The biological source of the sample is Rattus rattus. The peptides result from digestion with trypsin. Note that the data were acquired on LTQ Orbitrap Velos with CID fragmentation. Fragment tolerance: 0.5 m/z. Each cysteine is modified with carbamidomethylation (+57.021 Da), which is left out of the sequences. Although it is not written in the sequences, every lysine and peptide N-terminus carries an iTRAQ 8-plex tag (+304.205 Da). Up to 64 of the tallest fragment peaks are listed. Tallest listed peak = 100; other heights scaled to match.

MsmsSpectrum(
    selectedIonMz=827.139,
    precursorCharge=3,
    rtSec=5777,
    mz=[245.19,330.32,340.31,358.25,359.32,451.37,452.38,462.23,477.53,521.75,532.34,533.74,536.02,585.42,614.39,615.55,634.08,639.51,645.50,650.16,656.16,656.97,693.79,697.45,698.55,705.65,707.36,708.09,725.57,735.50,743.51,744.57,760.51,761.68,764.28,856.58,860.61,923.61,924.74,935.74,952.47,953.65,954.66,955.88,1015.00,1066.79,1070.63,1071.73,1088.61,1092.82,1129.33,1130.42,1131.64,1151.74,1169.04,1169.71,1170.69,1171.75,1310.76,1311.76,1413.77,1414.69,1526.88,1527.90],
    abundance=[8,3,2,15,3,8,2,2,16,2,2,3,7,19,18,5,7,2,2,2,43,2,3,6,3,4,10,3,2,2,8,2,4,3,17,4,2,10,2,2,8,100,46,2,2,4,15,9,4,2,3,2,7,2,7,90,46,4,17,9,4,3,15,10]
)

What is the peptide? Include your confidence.
NLIDYFVPFLPLEYK (confidence 0.99)

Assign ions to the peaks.
y1 451.37
y1 isotope 452.38
y5^2+ 477.53
b2 532.34
b7^2+ 585.42
y2 614.39
y2 isotope 615.55
b8^2+ 634.08
b3 645.50
y8^2+ 656.16
y9^2+ 705.65
b9^2+ 707.36
b4 760.51
b10^2+ 764.28
y4 856.58
b5 923.61
y5 953.65
y5 isotope 954.66
y6 1066.79
b6 1070.63
b6 isotope 1071.73
b7 1169.71
b7 isotope 1170.69
y8 1310.76
y8 isotope 1311.76
b9 1413.77
b9 isotope 1414.69
b10 1526.88
b10 isotope 1527.90

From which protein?
Torsin-1A (Tor1a, Q68G38, Rattus norvegicus), residues 262 to 276.